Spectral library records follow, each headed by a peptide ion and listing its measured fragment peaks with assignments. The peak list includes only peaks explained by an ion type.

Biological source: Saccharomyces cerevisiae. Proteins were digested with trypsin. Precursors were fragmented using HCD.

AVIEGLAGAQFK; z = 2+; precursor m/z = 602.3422
101.072 16 imm. Q
102.055 10 imm. E
120.081 40 imm. F
129.103 30 y1-H2O
130.087 7 y1-NH3
143.118 100 a2
147.114 26 y1
171.113 79 b2
215.140 37 int IE-CO
242.151 7 int GLA
243.134 34 int IE
257.125 10 int GAQ
284.198 14 b3
294.184 17 y2
300.158 22 int IEG
328.164 7 int AGAQ
404.231 6 y3-H2O
405.218 16 y3-NH3
422.242 20 y3
470.269 9 b5
493.280 12 y4
550.302 48 y5
621.339 51 y6
734.428 20 y7
791.446 95 y8
902.477 17 y9-H2O
903.468 10 y9-NH3
920.486 61 y9
1033.568 35 y10
Est. probability: 99%

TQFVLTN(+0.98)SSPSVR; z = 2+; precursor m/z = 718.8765
112.087 4 imm. R-NH3
120.081 100 imm. F
175.120 20 y1
202.119 4 a2
230.114 42 b2
247.145 6 int FV
359.174 3 b3-H2O
377.184 24 b3
458.270 3 y4
476.252 5 b4
632.339 22 y6
747.367 18 y7
830.411 3 y8-H2O
848.414 30 y8
943.492 4 y9-H2O
961.494 25 y9
1060.572 12 y10
1207.642 16 y11
Est. probability: 99%

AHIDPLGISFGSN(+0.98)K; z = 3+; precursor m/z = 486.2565
110.072 21 imm. H
120.081 100 imm. F
129.103 54 y1-H2O
130.087 15 y1-NH3
143.118 36 int LG-CO
147.114 28 y1
171.114 28 int LG
173.129 36 int IS-CO
201.124 34 int IS
207.114 19 int SF-CO
209.106 20 b2
235.110 9 int SF
262.143 25 y2
322.188 9 b3
349.167 9 y3
388.183 10 y4-H2O
406.194 30 y4
437.220 38 b4
534.271 27 b5
553.264 20 y5
640.301 45 y6
704.380 40 b7
810.391 10 y8
Est. probability: 99%

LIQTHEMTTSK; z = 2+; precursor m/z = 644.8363
101.071 36 imm. Q
110.071 29 imm. H
129.103 61 y1-H2O
130.087 18 y1-NH3
147.114 23 y1
199.181 100 a2
227.177 23 b2
234.146 19 y2
242.152 14 int IQ
335.194 7 y3
355.236 12 b3
436.243 11 y4
438.269 7 b4-H2O
467.726 10 y8++
522.747 30 y9-H2O++
523.237 35 y9-NH3++
531.753 10 y9++
567.284 21 y5
588.292 23 y10++
635.826 13 p-H2O++
696.327 26 y6
722.387 9 b6
833.385 45 y7
916.424 8 y8-H2O
934.427 62 y8
1044.487 12 y9-H2O
1045.464 28 y9-NH3
1062.494 46 y9
Est. probability: 99%

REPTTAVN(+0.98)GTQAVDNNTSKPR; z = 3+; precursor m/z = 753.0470
101.071 31 imm. Q
272.173 40 y2
466.238 22 y8++
487.305 39 y4
505.754 39 b10-H2O++
514.763 21 b10++
569.783 46 b11-H2O++
585.304 33 b5
588.354 20 y5
656.338 92 b6
755.409 98 b7
816.433 26 y7
870.433 39 b8
927.461 37 b9
931.464 100 y8
1028.496 28 b10
1030.523 60 y9
1101.552 29 y10
1229.635 22 y11
Est. probability: 99%